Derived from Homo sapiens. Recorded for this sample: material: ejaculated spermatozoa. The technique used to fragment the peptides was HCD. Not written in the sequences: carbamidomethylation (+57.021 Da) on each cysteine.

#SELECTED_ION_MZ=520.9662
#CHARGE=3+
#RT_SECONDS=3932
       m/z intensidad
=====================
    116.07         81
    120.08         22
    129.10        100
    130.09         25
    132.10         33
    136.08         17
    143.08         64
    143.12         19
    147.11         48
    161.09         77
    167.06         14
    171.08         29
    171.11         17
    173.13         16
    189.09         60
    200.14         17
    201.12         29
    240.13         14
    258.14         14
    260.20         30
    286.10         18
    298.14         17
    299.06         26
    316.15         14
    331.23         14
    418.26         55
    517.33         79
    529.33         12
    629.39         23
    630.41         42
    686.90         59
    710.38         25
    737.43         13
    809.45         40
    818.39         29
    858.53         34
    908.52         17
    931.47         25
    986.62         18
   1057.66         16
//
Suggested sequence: STDSLAKDLIVSALK [high, 99%]
Molecular formula: C68H121N17O24
Theoretical neutral mass: 1559.8770 Da
Precursor error: -0.2 ppm
Share of listed intensity explained: 70%
From protein: A-kinase anchor protein 4 (AKAP4, Q5JQC9)
Position in protein: 536-550
Order not shown by the fragments: S4-L5
Fragment matches: 147.11 y1, 260.20 y2, 331.23 y3, 418.26 y4, 517.33 y5, 630.41 y6, 858.53 y8, 986.62 y9, 1057.66 y10, 529.33 y10^2, 629.39 y12^2, 686.90 y13^2, 737.43 y14^2, 189.09 b2, 818.39 b8, 931.47 b9, 129.10 y1-H2O, 130.09 y1-NH3, 201.12 y4-NH3^2, 171.08 b2-H2O, 286.10 b3-H2O, 161.09 a2, 200.14 internal AK, 240.13 internal VSA-H2O, 258.14 internal VSA, 298.14 internal DSL-H2O, 316.15 internal DSL